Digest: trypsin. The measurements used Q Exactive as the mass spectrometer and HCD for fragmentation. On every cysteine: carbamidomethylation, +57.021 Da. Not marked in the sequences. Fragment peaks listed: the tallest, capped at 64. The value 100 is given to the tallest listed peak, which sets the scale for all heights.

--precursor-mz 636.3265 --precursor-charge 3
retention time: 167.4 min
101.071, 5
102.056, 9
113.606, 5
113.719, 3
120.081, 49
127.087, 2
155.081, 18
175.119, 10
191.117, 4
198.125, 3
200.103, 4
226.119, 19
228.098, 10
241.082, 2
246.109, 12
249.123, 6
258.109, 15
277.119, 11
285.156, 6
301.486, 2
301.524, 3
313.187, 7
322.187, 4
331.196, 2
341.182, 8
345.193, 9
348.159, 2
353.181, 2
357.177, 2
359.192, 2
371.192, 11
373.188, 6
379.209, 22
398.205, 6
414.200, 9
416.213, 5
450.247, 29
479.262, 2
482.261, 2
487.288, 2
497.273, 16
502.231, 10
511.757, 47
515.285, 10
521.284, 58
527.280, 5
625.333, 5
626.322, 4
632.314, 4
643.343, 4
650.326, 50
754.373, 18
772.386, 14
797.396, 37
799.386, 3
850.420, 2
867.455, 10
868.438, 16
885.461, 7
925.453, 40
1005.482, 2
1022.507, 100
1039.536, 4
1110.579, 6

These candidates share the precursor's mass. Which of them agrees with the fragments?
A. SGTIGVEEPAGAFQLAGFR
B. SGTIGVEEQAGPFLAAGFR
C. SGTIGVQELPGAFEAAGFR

SGTIGVQELPGAFEAAGFR, option C.

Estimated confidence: 0.99
Ions assigned: 101.071 imm Q | 102.056 imm E | 120.081 imm F | 127.087 internal PG-CO | 155.081 internal PG | 175.119 y1 | 200.103 internal AAG | 226.119 internal PGA | 228.098 b3-H2O | 246.109 b3 | 249.123 internal FE-CO | 258.109 internal QE | 277.119 internal FE | 285.156 internal GVQ | 322.187 y2 | 331.196 a4 | 341.182 b4-H2O | 353.181 internal QEL-H2O | 357.177 internal VQE | 359.192 b4 | 371.192 internal QEL | 373.188 internal PGAF | 379.209 y3 | 398.205 b5-H2O | 414.200 internal GVQE | 416.213 b5 | 450.247 y4 | 487.288 a6 | 497.273 b6-H2O | 502.231 internal PGAFE | 511.757 y10++ | 515.285 b6 | 521.284 y5 | 625.333 b7-H2O | 626.322 b7-NH3 | 632.314 y6-H2O | 643.343 b7 | 650.326 y6 | 754.373 b8-H2O | 772.386 b8 | 797.396 y7 | 850.420 y8-H2O | 867.455 b9-H2O | 868.438 y8 | 885.461 b9 | 925.453 y9 | 1005.482 y10-NH3 | 1022.507 y10 | 1039.536 b11 | 1110.579 b12